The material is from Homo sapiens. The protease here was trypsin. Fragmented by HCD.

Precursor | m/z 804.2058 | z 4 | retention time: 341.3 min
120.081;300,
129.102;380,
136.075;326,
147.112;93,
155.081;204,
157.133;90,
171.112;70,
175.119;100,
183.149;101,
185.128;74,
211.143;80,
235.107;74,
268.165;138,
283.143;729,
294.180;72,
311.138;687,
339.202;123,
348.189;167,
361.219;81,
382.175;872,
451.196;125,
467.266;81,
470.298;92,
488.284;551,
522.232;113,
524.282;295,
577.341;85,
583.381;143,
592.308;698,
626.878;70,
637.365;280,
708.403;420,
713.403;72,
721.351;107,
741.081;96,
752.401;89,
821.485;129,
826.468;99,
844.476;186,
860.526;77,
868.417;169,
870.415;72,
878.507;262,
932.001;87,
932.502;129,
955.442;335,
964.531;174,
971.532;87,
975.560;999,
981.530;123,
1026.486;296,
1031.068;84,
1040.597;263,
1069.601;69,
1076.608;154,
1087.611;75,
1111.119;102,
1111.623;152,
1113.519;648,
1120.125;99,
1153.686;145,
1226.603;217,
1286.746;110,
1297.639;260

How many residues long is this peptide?
Residues: 31.

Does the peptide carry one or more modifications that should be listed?
No reportable modification.

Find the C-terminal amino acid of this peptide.
The residue is arginine (R).

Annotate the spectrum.
y1	175.119
y3	361.219
y4	524.282
y5	637.365
y6	708.403
y7	821.485
y8	878.507
y9	975.560
y9^2	488.284
y10	1076.608
y12	1286.746
y18^2	932.001
y19^2	981.530
y20^2	1031.068
y21^2	1087.611
b4	470.298
b5	583.381
b8	844.476
b10	1040.597
b11	1153.686
b11^2	577.341
b12^2	626.878
b19^2	964.531
b21^2	1069.601
b21^3	713.403
b22^2	1120.125
b8-H2O	826.468
b22-H2O^2	1111.119
internal-PG	155.081
internal-LA-CO	157.133
internal-VA	171.112
internal-PL-CO	183.149
internal-LA	185.128
internal-PL	211.143
internal-PGL	268.165
internal-PGLA	339.202
internal-AIY	348.189
imm. Y	136.075
y18^2 M+1	932.502
b22-H2O^2 M+1	1111.623

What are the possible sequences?
KLEVISSSPVLVVAGHSHSPLTPGLAIYSVR
Reliability: 0.99

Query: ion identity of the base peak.
m/z 975.560, ion y9, the last 9 residues (PGLAIYSVR), charge 1+.

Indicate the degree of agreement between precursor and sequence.
theoretical_mz=804.2053; error=+0.6 ppm.